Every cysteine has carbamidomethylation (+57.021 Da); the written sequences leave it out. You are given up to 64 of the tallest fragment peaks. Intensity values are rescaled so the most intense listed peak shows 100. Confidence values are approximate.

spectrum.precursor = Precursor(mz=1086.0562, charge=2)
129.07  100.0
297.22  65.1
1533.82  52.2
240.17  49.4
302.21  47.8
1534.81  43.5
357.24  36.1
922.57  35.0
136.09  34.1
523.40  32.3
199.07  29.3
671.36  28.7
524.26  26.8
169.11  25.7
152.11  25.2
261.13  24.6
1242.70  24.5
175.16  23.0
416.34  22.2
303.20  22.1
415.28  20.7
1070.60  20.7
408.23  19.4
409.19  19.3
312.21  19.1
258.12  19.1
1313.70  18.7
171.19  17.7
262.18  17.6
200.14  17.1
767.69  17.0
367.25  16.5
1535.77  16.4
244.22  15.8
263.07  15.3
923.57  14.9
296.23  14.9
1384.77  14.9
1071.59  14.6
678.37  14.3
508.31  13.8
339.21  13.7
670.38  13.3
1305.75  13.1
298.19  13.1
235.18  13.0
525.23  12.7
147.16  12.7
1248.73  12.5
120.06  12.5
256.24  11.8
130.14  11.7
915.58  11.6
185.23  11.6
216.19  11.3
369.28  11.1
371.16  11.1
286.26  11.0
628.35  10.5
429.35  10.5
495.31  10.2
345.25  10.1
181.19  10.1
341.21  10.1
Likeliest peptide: EKVIDTTAAGDSFSAGYLAVR, 90%
Chemical formula: C95H151N25O33
Monoisotopic mass: 2170.0906 Da
Precursor error: +3.3 ppm
Share of listed intensity explained: 30%
Backbone bonds with an ion: 9 of 20
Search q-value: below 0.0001
Observed mass: 2170.098 Da
Order not shown by the fragments: E1-K2, I4-T7, G10-D11, S12-A15, G16-L18, A19-V20
Fragment assignments:
ion	m/z
y1+	175.16
y3+	345.25
y6+	678.37
y10+	1070.60
y12+	1242.70
y13+	1313.70
y14+	1384.77
b2+	258.12
b3+	357.24
y2-H2O+	256.24
b2-H2O+	240.17
b3-H2O+	339.21
b16-NH3+	1533.82
immonium F	120.06
immonium Y	136.09
y10+ M+1	1071.59
b16-NH3+ M+1	1534.81

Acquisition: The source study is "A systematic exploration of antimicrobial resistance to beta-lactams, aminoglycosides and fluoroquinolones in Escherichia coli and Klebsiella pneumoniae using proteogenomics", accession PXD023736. Biological source: Escherichia coli. Clinical Escherichia coli and Klebsiella pneumoniae isolates were profiled by whole genome sequencing, broth microdilution susceptibility testing and shotgun proteomics to see which antimicrobial resistance proteins can be detected by LC-MS/MS and explain resistance to beta-lactams, aminoglycosides and fluoroquinolones. Protein abundances, including porins, were compared between resistant and susceptible isolates. Sample details: material: cell pellet; medium: Mueller-Hinton II broth; time: overnight culture. Digest: trypsin. MS/MS on Orbitrap Fusion Lumos, fragmentation by HCD. MS2 resolution: low (0.5 m/z tolerance).